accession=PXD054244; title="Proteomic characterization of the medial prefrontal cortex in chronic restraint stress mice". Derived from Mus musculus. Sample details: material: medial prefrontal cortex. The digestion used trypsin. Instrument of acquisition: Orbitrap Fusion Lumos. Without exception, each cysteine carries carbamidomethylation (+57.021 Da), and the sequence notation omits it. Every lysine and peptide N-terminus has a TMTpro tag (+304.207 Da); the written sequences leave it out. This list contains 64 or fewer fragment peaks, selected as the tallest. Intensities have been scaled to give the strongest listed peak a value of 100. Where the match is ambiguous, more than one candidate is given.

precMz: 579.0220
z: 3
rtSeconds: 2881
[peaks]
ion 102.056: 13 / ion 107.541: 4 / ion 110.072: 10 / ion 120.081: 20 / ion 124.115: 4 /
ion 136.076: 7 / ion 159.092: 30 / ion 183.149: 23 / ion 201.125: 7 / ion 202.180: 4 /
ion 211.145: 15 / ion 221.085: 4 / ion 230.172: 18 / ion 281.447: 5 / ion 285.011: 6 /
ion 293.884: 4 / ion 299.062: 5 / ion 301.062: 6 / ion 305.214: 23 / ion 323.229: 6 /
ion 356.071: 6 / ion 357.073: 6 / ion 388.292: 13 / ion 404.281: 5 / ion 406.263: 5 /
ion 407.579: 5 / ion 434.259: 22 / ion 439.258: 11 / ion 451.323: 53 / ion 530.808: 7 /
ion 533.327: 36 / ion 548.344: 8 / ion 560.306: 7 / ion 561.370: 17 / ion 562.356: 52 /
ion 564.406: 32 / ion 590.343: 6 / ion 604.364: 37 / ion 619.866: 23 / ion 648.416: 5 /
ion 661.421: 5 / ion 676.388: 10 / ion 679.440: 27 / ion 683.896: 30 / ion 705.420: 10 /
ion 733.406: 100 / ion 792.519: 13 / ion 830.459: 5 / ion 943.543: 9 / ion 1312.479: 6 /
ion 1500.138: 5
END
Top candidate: EVAEPLLDLK
Reliability: 99%
Modified residues: only the fixed ones; Calculated monoisotopic mass: 1734.0424 Da; Precursor error: +1.0 ppm; Backbone bonds with an ion: 9 of 9; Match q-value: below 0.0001; Source protein: FH1/FH2 domain-containing protein 3 (Fhod3, Q76LL6); Protein positions: 1218-1227; Residues the ladder does not order: none
Matched peaks:
733.406 → b(4)
451.323 → y(1)
604.364 → b(3)
533.327 → b(2)
564.406 → y(2)
679.440 → y(3)
305.214 → cleaved tag
183.149 → internal PL-CO
434.259 → b(1)
211.145 → internal PL
792.519 → y(4)
102.056 → immonium E
439.258 → internal PLLD
943.543 → b(6)
830.459 → b(5)
661.421 → y(3)-H2O
406.263 → a(1)